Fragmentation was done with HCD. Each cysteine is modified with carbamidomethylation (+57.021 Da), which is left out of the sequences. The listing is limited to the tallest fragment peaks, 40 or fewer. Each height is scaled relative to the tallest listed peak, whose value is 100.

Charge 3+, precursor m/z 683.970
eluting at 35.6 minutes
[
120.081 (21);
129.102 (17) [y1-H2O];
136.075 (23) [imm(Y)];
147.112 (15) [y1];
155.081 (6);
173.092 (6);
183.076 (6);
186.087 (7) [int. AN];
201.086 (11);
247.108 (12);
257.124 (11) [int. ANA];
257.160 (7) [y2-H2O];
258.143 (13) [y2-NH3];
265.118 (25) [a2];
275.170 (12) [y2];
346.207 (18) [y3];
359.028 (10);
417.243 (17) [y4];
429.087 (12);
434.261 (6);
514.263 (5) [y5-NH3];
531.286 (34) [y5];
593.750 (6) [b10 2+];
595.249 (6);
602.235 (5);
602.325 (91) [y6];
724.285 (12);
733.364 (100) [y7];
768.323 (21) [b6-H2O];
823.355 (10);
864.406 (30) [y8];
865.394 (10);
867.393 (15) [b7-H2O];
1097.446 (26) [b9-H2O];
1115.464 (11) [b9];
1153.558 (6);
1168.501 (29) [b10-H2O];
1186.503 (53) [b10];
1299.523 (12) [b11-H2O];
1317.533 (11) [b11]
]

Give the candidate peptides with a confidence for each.
  EYVEHQVDDAMMANAAQK - very strong

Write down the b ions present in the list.
b9, b10 and b11.